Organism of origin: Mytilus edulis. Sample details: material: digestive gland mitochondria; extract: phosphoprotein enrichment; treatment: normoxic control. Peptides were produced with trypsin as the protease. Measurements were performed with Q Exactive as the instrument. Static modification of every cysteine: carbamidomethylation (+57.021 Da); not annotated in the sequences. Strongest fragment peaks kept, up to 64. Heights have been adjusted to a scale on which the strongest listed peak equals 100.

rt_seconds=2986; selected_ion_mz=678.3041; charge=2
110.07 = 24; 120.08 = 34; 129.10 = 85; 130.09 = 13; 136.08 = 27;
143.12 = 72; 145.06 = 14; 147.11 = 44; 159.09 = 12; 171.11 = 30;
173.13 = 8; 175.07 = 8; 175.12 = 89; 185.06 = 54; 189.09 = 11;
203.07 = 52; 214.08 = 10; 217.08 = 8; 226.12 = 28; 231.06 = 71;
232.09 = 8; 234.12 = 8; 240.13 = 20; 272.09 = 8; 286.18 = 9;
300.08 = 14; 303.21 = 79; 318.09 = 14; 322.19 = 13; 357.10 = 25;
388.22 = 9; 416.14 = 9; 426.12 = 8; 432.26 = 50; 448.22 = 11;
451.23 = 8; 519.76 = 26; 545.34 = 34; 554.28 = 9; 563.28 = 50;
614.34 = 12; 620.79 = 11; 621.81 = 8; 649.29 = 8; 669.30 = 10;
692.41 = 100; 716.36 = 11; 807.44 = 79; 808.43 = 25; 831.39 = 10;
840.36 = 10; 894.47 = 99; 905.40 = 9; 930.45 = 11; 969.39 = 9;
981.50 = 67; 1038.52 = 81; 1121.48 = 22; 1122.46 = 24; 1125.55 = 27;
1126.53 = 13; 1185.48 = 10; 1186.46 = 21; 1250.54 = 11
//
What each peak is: 120.08 (imm. F), 145.06 (SG internal), 175.07 (SS internal), 175.12 (y1), 203.07 (a2), 214.08 (SGS-18 internal), 231.06 (b2), 232.09 (SGS internal), 286.18 (y2-17), 300.08 (b3-18), 303.21 (y2), 318.09 (b3), 357.10 (b4-18), 432.26 (y3), 519.76 (y9^2), 545.34 (y4), 554.28 (y10-18^2), 563.28 (y10^2), 620.79 (y11^2), 669.30 (precursor-18^2), 692.41 (y5), 807.44 (y6), 894.47 (y7), 981.50 (y8), 1038.52 (y9), 1125.55 (y10)
Match: DDSGSSDFIEKR
Match confidence: 0.99
Lower-ranked matches: none
Formula: C55H86N16O24; Intensity explained: 60%; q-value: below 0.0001; Order not fixed by the main ion series: none